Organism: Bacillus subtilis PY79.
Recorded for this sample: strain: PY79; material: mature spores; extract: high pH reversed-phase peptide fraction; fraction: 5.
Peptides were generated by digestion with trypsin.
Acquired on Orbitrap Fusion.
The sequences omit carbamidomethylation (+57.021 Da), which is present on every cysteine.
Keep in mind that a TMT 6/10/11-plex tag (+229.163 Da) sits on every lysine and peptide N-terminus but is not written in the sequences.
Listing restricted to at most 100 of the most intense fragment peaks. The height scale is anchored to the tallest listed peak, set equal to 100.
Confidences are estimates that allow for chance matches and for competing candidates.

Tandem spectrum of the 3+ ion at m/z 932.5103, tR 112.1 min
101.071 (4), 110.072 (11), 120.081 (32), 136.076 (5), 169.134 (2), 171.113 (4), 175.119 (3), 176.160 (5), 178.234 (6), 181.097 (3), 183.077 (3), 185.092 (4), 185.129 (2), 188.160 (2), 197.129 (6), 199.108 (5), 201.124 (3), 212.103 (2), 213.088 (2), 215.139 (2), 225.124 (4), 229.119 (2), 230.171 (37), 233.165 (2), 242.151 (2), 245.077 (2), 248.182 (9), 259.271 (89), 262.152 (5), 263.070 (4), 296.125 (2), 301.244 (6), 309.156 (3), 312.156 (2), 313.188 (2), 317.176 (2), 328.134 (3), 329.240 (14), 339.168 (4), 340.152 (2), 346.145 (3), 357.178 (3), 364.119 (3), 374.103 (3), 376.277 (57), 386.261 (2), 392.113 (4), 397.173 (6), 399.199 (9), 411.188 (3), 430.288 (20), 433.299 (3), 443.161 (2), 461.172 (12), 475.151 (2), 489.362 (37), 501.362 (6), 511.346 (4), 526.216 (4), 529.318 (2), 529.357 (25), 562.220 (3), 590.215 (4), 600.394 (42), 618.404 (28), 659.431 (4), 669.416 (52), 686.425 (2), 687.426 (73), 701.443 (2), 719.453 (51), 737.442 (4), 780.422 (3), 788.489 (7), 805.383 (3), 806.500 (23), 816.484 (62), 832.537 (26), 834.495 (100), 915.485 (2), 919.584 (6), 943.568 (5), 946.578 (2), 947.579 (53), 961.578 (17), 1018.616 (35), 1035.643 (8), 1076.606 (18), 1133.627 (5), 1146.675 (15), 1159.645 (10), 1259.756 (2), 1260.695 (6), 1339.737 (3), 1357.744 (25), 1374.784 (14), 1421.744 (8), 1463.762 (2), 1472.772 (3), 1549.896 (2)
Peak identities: 376.28 is y1 +K, 489.36 is y2 +I, 618.40 is y3 +E, 719.45 is y4 +T, 832.54 is y5 +L, 961.58 is y6 +E, 1076.61 is y7 +D, 1421.74 is y10 +PTM[Oxidation], 329.24 is b1 +V, 430.29 is b2 +T, 529.36 is b3 +V, 600.39 is b4 +A, 687.43 is b5 +S, 834.50 is b6 +F, 947.58 is b7 +I, 1018.62 is b8 +A, 1146.68 is b9 +Q, 1259.76 is b10 +L, 1374.78 is b11 +D, 701.44 is y4-H2O, 943.57 is y6-H2O, 1159.65 is y8-CH4SO, 1260.70 is y9-CH4SO, 1357.74 is y10-CH4SO, 1472.77 is y11-CH4SO, 511.35 is b3-H2O, 669.42 is b5-H2O, 816.48 is b6-H2O, 301.24 is a1, 501.36 is a3, 659.43 is a5, 806.50 is a6, 919.58 is a7, 171.11 is int(VA), 181.10 is int(PT-H2O), 185.09 is int(DP-CO), 185.13 is int(IA), 197.13 is int(LT-H2O), 199.11 is int(PT), 201.12 is int(TV), 213.09 is int(DP), 215.14 is int(LT), 229.12 is int(LD), 242.15 is int(QL), 245.08 is int(DE), 263.07 is int(M[Oxidation]D), 313.19 is int(IAQ), 328.13 is int(PTM[Oxidation]-H2O), 346.15 is int(PTM[Oxidation]), 357.18 is int(QLD), 364.12 is int(TM[Oxidation]D), 374.10 is int(M[Oxidation]DE-H2O), 392.11 is int(M[Oxidation]DE), 461.17 is int(DPTM[Oxidation]), 590.22 is int(PTM[Oxidation]DE), 101.07 is imm(Q), 120.08 is imm(F), 230.17 is whole tag
Putative IDs:
1. VTVASFIAQLDPTM[Oxidation]DELTEIK, confident
Modifications: oxidation on M14
Formula: C119[13C]8H209N25[15N]2O40S
Monoisotopic mass: 2794.5080 Da
Precursor error: +0.4 ppm
Cleavages seen: 18 of 20
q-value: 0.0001
From protein: Anti-sigma F factor (spoIIAB, P10728)
Location: 21-41
Taxon: Bacillus subtilis